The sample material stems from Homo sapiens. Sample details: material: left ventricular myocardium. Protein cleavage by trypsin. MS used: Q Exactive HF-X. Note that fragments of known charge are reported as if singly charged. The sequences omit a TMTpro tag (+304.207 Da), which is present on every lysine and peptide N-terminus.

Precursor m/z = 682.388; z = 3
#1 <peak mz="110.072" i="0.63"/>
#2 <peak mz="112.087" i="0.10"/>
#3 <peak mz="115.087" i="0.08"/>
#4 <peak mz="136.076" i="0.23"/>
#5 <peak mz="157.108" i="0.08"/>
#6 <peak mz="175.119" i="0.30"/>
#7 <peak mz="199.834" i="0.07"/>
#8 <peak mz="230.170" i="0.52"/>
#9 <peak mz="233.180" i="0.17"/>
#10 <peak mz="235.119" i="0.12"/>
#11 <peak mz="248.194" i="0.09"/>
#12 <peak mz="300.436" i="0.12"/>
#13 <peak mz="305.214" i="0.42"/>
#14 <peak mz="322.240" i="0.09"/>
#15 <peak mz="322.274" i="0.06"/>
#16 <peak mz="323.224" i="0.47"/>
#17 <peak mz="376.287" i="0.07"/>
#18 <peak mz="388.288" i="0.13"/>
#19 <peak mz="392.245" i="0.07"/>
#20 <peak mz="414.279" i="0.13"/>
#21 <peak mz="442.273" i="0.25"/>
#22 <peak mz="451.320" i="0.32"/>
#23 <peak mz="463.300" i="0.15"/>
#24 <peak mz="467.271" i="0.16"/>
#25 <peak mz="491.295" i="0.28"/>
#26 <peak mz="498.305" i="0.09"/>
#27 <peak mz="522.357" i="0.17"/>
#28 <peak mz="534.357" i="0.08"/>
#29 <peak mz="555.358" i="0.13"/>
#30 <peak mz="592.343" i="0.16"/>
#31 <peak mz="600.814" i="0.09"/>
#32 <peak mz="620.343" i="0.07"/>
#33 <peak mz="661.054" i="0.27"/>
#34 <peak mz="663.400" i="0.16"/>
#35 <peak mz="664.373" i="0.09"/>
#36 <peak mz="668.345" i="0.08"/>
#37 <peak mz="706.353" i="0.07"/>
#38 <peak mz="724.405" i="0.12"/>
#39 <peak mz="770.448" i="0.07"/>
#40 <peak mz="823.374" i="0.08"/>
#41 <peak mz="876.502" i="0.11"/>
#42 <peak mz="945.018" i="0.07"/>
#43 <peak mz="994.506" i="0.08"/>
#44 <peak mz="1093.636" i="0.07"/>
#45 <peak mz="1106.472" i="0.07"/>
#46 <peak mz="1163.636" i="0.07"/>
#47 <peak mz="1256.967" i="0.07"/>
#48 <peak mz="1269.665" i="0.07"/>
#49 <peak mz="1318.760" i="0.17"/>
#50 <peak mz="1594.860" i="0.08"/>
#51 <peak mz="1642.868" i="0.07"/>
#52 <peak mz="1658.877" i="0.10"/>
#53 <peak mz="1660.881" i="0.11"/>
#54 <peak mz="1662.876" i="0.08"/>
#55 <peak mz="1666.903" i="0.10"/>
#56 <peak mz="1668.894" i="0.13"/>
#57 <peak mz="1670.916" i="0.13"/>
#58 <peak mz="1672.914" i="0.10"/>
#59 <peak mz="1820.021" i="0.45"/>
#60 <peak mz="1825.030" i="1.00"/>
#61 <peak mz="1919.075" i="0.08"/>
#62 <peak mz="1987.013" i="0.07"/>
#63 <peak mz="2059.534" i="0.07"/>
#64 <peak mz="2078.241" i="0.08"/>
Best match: HLKSEDEM[Oxidation]K [almost certain, 98%]
Monoisotopic mass: 2044.1445 Da | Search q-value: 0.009 | Source protein: Myoglobin (MB, P02144) | Residues: 49-57
Interpreted peaks:
451.320	y1
442.273	b1
555.358	b2
1318.760	b6
724.405	b7++
534.357	y2-CH4SO
663.400	y3-CH4SO
994.506	y6-CH4SO
414.279	a1
661.054	prec-CH4SO+++
110.072	imm H
305.214	tag ion